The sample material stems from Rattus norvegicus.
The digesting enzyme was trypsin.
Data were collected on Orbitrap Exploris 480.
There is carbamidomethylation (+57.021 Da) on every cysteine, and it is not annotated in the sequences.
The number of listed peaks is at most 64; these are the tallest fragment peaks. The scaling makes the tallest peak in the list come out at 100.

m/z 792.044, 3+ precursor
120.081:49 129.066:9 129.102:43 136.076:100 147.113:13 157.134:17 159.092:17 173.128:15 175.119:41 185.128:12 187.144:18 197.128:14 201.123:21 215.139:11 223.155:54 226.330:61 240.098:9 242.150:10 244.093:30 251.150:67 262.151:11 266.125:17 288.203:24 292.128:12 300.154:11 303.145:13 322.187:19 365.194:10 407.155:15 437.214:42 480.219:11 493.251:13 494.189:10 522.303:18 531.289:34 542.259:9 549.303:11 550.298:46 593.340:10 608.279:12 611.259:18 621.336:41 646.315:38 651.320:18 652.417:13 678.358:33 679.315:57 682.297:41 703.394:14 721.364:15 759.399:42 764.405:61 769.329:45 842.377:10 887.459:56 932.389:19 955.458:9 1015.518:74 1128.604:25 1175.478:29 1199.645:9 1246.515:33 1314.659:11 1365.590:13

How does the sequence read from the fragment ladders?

With a charge of 3+, the precursor at m/z 792.044 amounts to 2373.110 Da as a neutral molecule.

y series, C-terminal residue first, counted from water plus a proton (19.018):
y1 175.119: +156.101 = R
y2 288.203: +113.084 = L/I
y4 531.289: +243.086 = tentatively D + Q, or E + N, or G + W, order unknown
y5 646.315: +115.026 = D
y6 759.399: +113.084 = L/I
y7 887.459: +128.060 = Q
y8 1015.518: +128.059 = Q
y9 1128.604: +113.086 = L/I
y10 1199.645: +71.041 = A
y11 1314.659: +115.014 = D
Remainder from the last y ion to MH+: 1059.46 = residues not identified by this step

b-ion ladder, read starting at the N-terminus, from a single proton (1.007):
b2 266.125: +265.118 = tentatively H + Q, order unknown
b3 365.194: +99.069 = V
b4 480.219: +115.025 = D
b5 611.259: +131.040 = M
b6 682.297: +71.038 = A
b7 769.329: +87.032 = S
b8 932.389: +163.060 = Y
b10 1175.478: +243.089 = tentatively D + Q, or E + N, or G + W, order unknown
b11 1246.515: +71.037 = A

Joining the ladders at b 932.389 and y 1314.659: 128.08 = Q

So far the sequence reads {265.118}VDMASYQDALQQLD{243.086}LR, with masses in place of the unread parts. Each L may be isoleucine.

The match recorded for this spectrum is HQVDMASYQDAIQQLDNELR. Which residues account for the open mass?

The gap of 265.118 is HQ, calculated 265.117.
The gap of 243.086 is NE, calculated 243.086.
The peptide's calculated mass is 2373.102 Da.

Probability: 99%
Ions assigned:
136.076 imm(Y)
157.134 internal-AI-CO
175.119 y1
185.128 internal-AI
242.150 internal-IQ
244.093 internal-QD
266.125 b2
288.203 y2
292.128 internal-YQ
300.154 internal-DAI
365.194 b3
407.155 internal-YQD
480.219 b4
494.189 internal-SYQD
531.289 y4
611.259 b5
646.315 y5
682.297 b6
759.399 y6
769.329 b7
887.459 y7
932.389 b8
1015.518 y8
1128.604 y9
1175.478 b10
1199.645 y10
1246.515 b11
1314.659 y11